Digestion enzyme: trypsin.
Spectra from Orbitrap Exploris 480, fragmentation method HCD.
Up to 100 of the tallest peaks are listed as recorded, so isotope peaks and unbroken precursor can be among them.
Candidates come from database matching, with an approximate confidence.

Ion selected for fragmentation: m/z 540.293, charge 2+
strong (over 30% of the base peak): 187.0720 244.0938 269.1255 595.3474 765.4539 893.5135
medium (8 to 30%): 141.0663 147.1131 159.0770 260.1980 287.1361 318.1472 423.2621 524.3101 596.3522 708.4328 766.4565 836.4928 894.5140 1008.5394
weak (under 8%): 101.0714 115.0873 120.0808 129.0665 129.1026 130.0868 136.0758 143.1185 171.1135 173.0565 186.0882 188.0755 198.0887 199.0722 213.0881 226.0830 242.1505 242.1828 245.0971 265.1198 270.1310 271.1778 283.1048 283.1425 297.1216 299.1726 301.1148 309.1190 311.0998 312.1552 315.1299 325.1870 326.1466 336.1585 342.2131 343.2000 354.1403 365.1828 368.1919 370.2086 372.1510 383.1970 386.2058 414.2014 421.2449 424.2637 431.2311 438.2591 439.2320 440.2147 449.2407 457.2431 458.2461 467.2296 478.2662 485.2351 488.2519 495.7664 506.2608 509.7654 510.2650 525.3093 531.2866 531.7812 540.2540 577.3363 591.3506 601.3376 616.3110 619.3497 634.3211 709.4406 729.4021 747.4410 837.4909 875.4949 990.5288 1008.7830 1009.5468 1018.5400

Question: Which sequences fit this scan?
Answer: ADGAGIATYLK 99%

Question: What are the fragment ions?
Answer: 147.1131 y1, 260.1980 y2, 423.2621 y3, 524.3101 y4, 595.3474 y5, 708.4328 y6, 765.4539 y7, 836.4928 y8, 893.5135 y9, 1008.5394 y10, 187.0720 b2, 244.0938 b3, 315.1299 b4, 372.1510 b5, 485.2351 b6, 129.1026 y1-H2O, 130.0868 y1-NH3, 577.3363 y5-H2O, 747.4410 y7-H2O, 875.4949 y9-H2O, 438.2591 y9-H2O++, 990.5288 y10-H2O, 495.7664 y10-H2O++, 226.0830 b3-H2O, 297.1216 b4-H2O, 354.1403 b5-H2O, 467.2296 b6-H2O, 159.0770 a2, 287.1361 a4, 457.2431 a6, 531.2866 prec-H2O++, 531.7812 prec-NH3++, 101.0714 internal-GA-CO, 129.0665 internal-GA, 143.1185 internal-GI-CO, 171.1135 internal-GI, 173.0565 internal-DG, 186.0882 internal-GAG, 242.1505 internal-AGI, 265.1198 internal-TY, 299.1726 internal-GAGI, 301.1148 internal-DGAG, 318.1472 internal-ATY-H2O, 336.1585 internal-ATY, 343.2000 internal-GIAT, 449.2407 internal-IATY, 136.0758 Y immonium, 188.0755 b2 isotope, 245.0971 b3 isotope, 424.2637 y3 isotope, 458.2461 a6 isotope, 525.3093 y4 isotope, 596.3522 y5 isotope, 709.4406 y6 isotope, 766.4565 y7 isotope, 837.4909 y8 isotope, 894.5140 y9 isotope, 1009.5468 y10 isotope

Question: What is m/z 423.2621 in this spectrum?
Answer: You are looking at y3 at m/z 423.2621, which corresponds to the last 3 residues (YLK), charge 1+.

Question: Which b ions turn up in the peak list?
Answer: b2, b3, b4, b5 and b6.